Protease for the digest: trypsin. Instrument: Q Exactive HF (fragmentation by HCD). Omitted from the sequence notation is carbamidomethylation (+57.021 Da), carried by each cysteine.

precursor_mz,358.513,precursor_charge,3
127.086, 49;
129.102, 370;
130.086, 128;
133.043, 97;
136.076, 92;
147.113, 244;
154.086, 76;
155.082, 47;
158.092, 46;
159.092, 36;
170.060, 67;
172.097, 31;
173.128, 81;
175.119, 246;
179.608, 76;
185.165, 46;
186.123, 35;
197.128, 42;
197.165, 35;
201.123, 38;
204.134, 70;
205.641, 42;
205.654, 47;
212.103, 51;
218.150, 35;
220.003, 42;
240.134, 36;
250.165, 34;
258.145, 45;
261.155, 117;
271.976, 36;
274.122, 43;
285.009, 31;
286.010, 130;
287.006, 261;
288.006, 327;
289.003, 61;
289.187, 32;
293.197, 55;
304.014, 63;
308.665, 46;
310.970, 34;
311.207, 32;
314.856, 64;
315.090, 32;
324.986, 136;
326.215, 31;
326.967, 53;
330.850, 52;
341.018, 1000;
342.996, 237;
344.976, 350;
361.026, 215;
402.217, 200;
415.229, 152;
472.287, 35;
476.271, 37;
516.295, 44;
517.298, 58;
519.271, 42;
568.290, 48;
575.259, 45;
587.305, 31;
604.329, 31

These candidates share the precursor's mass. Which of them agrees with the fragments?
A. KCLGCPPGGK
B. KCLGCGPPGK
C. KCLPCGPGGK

Best fit: C
Matched b and y ion counts: 5 for A, 3 for B and 7 for C.

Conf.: 0.99
Ion assignments: 129.10: y1-H2O, 130.09: y1-NH3, 133.04: immonium C(cam), 147.11: y1, 179.61: y4²⁺, 186.12: y2-H2O, 204.13: y2, 261.16: y3, 402.22: b3, 415.23: y5, 575.26: y6